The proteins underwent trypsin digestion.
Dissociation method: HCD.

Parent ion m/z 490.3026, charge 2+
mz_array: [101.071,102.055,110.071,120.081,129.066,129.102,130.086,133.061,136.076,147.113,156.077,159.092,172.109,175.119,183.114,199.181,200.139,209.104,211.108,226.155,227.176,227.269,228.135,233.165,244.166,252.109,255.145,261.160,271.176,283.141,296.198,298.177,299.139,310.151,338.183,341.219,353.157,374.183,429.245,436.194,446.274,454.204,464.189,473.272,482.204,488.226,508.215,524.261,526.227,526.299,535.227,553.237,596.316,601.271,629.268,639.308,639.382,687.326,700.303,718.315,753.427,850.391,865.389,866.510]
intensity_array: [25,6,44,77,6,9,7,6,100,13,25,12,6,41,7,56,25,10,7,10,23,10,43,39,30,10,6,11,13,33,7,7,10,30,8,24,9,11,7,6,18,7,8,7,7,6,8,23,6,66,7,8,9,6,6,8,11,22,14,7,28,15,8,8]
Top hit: ILNLPGQPK - almost certain
Modifications: none | Formula: C45H78N12O12 | Precursor error: +4.5 ppm | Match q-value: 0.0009 | Observed mass: 978.591 Da | Peptide ends: one end was not made by the enzyme | Residues whose order the peaks leave open: G6-Q7
What each peak is: y5 526.299, a2 199.181, PGQ internal 283.141, y2 244.166, y7 753.427, imm Q 101.071, b3 341.219, b2 227.176, y1 147.113, y6 639.382, y2-18 226.155, y1-18 129.102, y8 866.510, y4 429.245, y1-17 130.086